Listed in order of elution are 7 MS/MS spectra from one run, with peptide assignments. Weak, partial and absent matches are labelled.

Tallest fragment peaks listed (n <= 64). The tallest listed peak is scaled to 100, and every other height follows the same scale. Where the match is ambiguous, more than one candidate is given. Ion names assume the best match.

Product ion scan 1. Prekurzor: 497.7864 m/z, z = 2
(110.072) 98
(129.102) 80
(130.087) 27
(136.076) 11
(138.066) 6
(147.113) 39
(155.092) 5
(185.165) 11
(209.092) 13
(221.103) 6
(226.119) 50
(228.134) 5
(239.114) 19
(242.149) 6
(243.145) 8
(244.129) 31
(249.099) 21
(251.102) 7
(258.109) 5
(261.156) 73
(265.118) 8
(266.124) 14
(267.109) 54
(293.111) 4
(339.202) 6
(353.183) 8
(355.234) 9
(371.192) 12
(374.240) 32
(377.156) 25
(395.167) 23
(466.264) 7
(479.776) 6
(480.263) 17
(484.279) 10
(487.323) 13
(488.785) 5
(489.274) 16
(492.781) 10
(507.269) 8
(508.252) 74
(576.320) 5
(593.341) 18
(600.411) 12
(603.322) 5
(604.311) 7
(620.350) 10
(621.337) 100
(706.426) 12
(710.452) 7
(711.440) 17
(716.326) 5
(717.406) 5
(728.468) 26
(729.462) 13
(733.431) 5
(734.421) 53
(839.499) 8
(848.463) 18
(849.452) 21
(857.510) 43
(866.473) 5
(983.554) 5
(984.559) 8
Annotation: y1 (147.113), y2 (261.156), y3 (374.240), y4 (487.323), y5 (600.411), y6 (728.468), y7 (857.510), b2 (267.109), b3 (395.167), b4 (508.252), b5 (621.337), b6 (734.421), b7 (848.463), y1-H2O (129.102), y1-NH3 (130.087), y2-H2O (243.145), y2-NH3 (244.129), y6-NH3 (711.440), b2-H2O (249.099), b3-H2O (377.156), b5-H2O (603.322), b5-NH3 (604.311), a2 (239.114), a5 (593.341), a6 (706.426), p-H2O^2 (488.785), p-NH3^2 (489.274), int. LN (228.134), int. QL (242.149), int. Q[+0.9840]Q (258.109), int. QLL (355.234), int. Q[+0.9840]QL (371.192), int. Q[+0.9840]QLL (484.279), imm H (110.072)
Putative peptide: HQ[+0.9840]QLLLNK
ID confidence: strong, 95%
Molecular formula: C44H75N13O13
Precursor mass error: -2.5 ppm
Explained intensity: 77%
Measured neutral mass: 993.558 Da

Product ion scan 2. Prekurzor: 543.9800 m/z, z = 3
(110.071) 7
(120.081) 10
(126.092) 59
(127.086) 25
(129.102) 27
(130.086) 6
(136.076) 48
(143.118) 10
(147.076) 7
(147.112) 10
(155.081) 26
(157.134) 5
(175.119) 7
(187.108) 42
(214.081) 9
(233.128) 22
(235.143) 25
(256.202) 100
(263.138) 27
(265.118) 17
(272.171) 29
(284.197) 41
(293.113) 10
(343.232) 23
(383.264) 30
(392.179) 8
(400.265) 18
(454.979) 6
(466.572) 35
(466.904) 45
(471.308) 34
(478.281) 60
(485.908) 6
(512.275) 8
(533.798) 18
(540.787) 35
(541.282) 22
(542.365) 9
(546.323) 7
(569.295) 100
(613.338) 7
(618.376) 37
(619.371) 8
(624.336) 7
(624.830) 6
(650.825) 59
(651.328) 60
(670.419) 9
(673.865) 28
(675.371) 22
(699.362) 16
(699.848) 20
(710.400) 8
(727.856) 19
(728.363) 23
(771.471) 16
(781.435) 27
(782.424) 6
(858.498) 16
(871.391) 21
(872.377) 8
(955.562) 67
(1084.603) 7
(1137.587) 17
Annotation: y1 (147.112), y3 (343.232), y5 (542.365), y6 (670.419), y7 (771.471), y8 (858.498), y9 (955.562), y9^2 (478.281), y10 (1084.603), y11^2 (624.336), y12^2 (673.865), b2 (284.197), b3 (383.264), b4 (546.323), b5 (675.371), y1-H2O (129.102), y1-NH3 (130.086), y10-H2O^2 (533.798), a1 (143.118), a2 (256.202), int. VYE (392.179), imm Y (136.076)
Putative peptide: [+42.0106]-KLVYEPSTQAKPVK
ID confidence: moderate, 80%
Other candidates: K[+42.0106]LVYEPSTQAKPVK (very weak, 15%)
The fragments leave the site open.
Measured neutral mass: 1628.918 Da

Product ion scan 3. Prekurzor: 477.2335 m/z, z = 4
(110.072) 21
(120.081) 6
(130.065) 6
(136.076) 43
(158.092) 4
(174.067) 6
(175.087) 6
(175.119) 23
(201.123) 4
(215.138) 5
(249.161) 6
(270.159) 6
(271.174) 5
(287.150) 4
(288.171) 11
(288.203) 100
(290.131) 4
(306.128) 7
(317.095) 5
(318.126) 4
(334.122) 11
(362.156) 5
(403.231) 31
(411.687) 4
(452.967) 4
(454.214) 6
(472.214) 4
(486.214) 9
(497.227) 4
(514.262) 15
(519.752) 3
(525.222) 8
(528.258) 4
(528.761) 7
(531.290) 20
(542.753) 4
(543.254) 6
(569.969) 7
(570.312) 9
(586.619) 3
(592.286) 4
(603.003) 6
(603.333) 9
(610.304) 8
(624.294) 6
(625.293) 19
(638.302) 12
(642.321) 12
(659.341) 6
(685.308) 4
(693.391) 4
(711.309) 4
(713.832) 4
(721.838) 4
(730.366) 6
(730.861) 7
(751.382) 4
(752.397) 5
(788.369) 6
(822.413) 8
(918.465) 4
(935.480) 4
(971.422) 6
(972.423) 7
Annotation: y1 (175.119), y2 (288.203), y3 (403.231), y4 (531.290), y5 (659.341), y6 (822.413), y11^2 (730.366), b2 (334.122), b7 (971.422), b7^2 (486.214), b8^2 (542.753), b9^2 (624.294), y1-NH3 (158.092), y2-NH3 (271.174), y4-NH3 (514.262), y5-NH3 (642.321), y7-NH3 (918.465), y11-NH3^2 (721.838), a2 (306.128), int. SHH (362.156), int. YSHH (525.222), imm H (110.072), imm Y (136.076), y11^2 13C (730.861), b7 13C (972.423)
Putative peptide: M[+15.9949]WIYSHHIYQQDLR
ID confidence: very strong, 99%
Molecular formula: C87H124N24O23S
Precursor mass error: +3.0 ppm
Explained intensity: 62%
Measured neutral mass: 1904.905 Da

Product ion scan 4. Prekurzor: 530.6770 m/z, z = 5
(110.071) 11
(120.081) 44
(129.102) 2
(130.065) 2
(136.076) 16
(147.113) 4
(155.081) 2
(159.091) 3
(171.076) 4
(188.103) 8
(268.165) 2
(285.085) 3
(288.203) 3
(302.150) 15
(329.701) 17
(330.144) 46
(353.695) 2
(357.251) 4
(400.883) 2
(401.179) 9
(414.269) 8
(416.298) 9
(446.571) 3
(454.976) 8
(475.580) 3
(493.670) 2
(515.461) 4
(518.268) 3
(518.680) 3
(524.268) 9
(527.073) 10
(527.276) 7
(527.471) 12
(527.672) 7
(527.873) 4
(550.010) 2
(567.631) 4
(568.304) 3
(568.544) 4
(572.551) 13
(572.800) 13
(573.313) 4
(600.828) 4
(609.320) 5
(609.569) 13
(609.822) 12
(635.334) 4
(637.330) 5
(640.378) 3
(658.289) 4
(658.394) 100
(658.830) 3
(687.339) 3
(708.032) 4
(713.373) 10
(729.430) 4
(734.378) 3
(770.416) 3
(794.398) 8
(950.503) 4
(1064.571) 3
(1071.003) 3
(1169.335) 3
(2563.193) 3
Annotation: y1 (147.113), y3 (416.298), y7 (950.503), y9^2 (600.828), y9^3 (400.883), y10^3 (446.571), y11^3 (475.580), y12^2 (794.398), y13^3 (567.631), y1-H2O (129.102), y6-NH3 (770.416), a2 (188.103), p-H2O^5 (527.073), p-NH3^5 (527.276), imm H (110.071), imm F (120.081), imm Y (136.076), imm W (159.091)
Putative peptide: NTFLRMWIYSHHIYQQDLRK
ID confidence: strong, 90%
Molecular formula: C122H181N35O30S
Precursor mass error: +2.0 ppm
Explained intensity: 27%
Measured neutral mass: 2648.349 Da

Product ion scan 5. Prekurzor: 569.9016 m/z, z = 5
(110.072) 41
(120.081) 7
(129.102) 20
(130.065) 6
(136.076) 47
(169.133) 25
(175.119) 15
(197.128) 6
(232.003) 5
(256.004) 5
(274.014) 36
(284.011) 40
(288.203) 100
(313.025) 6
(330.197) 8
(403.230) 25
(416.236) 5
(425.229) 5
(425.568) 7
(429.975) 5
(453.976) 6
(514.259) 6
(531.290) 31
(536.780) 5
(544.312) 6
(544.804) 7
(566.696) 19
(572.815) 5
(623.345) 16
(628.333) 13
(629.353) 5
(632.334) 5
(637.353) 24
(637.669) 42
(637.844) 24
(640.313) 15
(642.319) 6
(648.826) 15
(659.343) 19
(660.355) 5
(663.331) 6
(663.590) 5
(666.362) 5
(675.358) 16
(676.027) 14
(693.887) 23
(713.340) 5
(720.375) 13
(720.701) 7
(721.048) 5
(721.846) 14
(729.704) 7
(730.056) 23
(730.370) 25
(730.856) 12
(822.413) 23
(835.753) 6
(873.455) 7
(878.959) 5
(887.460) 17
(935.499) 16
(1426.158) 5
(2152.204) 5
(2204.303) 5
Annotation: y1 (175.119), y2 (288.203), y3 (403.230), y4 (531.290), y5 (659.343), y6 (822.413), y7 (935.499), y8^2 (536.780), y10^2 (648.826), y11^2 (730.370), y16^3 (720.375), b2 (197.128), b9^2 (544.312), b10^2 (637.353), b10^3 (425.229), b11^2 (693.887), b14^2 (887.460), b15^3 (637.669), b16^3 (675.358), b17^3 (729.704), y4-NH3 (514.259), y5-NH3 (642.319), y10-NH3^2 (640.313), y11-NH3^2 (721.846), b10-H2O^2 (628.333), b14-NH3^2 (878.959), a2 (169.133), imm H (110.072), imm F (120.081), imm Y (136.076)
Putative peptide: PVKNTFLRMWIYSHHIYQQDLR
ID confidence: very strong, 99%
Molecular formula: C132H197N37O32S
Precursor mass error: +2.5 ppm
Explained intensity: 64%
Measured neutral mass: 2844.472 Da

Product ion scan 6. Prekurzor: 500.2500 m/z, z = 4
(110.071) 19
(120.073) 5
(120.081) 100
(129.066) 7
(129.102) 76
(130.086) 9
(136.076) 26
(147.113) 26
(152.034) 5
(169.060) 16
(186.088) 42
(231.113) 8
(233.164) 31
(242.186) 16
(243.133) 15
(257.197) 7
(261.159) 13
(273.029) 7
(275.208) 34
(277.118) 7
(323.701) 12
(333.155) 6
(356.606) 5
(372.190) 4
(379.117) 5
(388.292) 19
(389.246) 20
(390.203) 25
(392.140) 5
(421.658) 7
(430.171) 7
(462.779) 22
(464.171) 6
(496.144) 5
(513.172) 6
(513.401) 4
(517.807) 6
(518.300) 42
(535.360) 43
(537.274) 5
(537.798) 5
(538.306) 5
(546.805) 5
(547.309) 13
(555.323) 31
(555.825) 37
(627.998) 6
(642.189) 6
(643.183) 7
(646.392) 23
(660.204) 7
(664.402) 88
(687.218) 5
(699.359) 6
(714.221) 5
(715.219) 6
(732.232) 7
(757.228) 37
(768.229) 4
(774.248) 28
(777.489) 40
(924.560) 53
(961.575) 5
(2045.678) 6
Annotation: y1 (147.113), y2 (275.208), y3 (388.292), y4 (535.360), y5 (664.402), y6 (777.489), y6^2 (389.246), y7 (924.560), y7^2 (462.779), y9^2 (555.323), y1-H2O (129.102), y1-NH3 (130.086), y2-H2O (257.197), y5-H2O (646.392), y5-H2O^2 (323.701), y8-H2O^2 (517.807), y8-NH3^2 (518.300), y9-NH3^2 (546.805), b4-H2O (513.172), int. GQ (186.088), int. FL-CO (233.164), int. LK (242.186), int. LE (243.133), int. FL (261.159), int. EF (277.118), int. GQF (333.155), int. FLE-H2O (372.190), int. FLE (390.203), int. FLEF (537.274), imm H (110.071), imm F (120.081), imm Y (136.076), y9^2 13C (555.825)
Putative peptide: N[+0.9840]DYHMNLGQFLEFLKK
ID confidence: weak, 60%
Other candidates: NDYHMN[+0.9840]LGQFLEFLKK (very weak, 35%)
The fragments leave the site open.
Measured neutral mass: 1996.971 Da

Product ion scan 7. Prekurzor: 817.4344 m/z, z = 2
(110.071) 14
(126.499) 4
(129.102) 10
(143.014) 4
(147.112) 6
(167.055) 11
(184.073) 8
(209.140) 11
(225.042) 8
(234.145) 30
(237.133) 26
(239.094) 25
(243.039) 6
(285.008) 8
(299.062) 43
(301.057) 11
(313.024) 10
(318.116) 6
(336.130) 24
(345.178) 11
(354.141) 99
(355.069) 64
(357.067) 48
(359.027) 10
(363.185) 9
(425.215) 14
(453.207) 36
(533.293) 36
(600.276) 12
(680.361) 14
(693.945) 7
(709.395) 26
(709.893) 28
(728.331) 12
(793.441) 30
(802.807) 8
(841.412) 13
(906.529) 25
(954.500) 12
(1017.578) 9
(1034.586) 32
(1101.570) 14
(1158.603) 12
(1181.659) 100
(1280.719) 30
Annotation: y1 (147.112), y2 (234.145), y3 (363.185), y5 (533.293), y6 (680.361), y7 (793.441), y8 (906.529), y9 (1034.586), y10 (1181.659), y11 (1280.719), y12^2 (709.395), b3 (354.141), b4 (453.207), b5 (600.276), b6 (728.331), b7 (841.412), b8 (954.500), b9 (1101.570), b10 (1158.603), y1-H2O (129.102), y3-H2O (345.178), b3-H2O (336.130), a4 (425.215), int. HV-CO (209.140), int. HV (237.133), imm H (110.071), y12^2 13C (709.893)
Putative peptide: SEHVFQILFGIESK
ID confidence: very strong, 99%
Molecular formula: C76H116N18O22
Precursor mass error: +1.9 ppm
Explained intensity: 70%
Measured neutral mass: 1632.854 Da

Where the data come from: The material is from Homo sapiens. Digestion enzyme: trypsin. Precursors were fragmented using HCD.